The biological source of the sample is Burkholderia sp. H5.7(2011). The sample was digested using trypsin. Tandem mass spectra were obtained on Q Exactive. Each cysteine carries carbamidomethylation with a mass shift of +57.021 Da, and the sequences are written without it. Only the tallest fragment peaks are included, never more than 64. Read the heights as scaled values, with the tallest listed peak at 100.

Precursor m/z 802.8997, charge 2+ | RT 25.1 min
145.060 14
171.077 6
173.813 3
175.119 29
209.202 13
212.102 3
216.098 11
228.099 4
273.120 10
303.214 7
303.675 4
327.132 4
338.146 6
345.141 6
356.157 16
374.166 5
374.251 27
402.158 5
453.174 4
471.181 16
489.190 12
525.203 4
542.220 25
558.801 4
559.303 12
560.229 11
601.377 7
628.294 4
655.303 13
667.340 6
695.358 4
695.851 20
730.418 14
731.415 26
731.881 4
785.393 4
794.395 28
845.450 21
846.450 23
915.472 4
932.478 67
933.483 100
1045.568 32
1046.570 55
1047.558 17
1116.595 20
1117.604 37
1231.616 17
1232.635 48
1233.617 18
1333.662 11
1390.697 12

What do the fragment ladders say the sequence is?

Given a precursor m/z of 802.8997 and a charge of 2+, the neutral mass equals 1603.785 Da.

For the y series, read from the C-terminus and start from water plus a proton (19.018):
y1 175.119: +156.101 = R
y2 303.214: +128.095 = K
y3 374.251: +71.037 = A
y5 601.377: +227.126 = a mass that would fit A + R, or L/I + N, or Q + V
y6 730.418: +129.041 = E
y7 845.450: +115.032 = D
y8 932.478: +87.028 = S
y9 1045.568: +113.090 = L/I
y10 1116.595: +71.027 = A
y11 1231.616: +115.021 = D
Delta mass, final y ion to intact peptide (MH+): 373.18 = residues not identified by this step

Take a proton (1.007) as the start and read the b series from the N-terminus:
b2 145.060: +144.053 = a mass that would fit G + S
b3 216.098: +71.038 = A
b4 273.120: +57.022 = G
b5 374.166: +101.046 = T
b6 489.190: +115.024 = D
b7 560.229: +71.039 = A

Putting the steps together: <144.053>AGTDALSDE<227.126>AKR. This is not a full sequence. L stands for leucine or isoleucine, which have the same mass.

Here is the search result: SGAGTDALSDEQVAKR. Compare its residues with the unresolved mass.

144.053 Da is SG, whose residues add up to 144.053.
227.126 Da is QV, whose residues add up to 227.127.
Calculated mass 1603.780 Da; observed 1603.785 Da.

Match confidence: 99%
Peak assignments:
| m/z | ion |
|---|---|
| 145.060 | b2 |
| 175.119 | y1 |
| 216.098 | b3 |
| 273.120 | b4 |
| 303.214 | y2 |
| 345.141 | internal AGTD |
| 356.157 | b5-H2O |
| 374.166 | b5 |
| 374.251 | y3 |
| 471.181 | b6-H2O |
| 489.190 | b6 |
| 542.220 | b7-H2O |
| 558.801 | y10++ |
| 560.229 | b7 |
| 601.377 | y5 |
| 655.303 | b8-H2O |
| 695.358 | y13++ |
| 730.418 | y6 |
| 794.395 | prec-NH3++ |
| 845.450 | y7 |
| 846.450 | y7 iso1 |
| 932.478 | y8 |
| 1045.568 | y9 |
| 1116.595 | y10 |
| 1231.616 | y11 |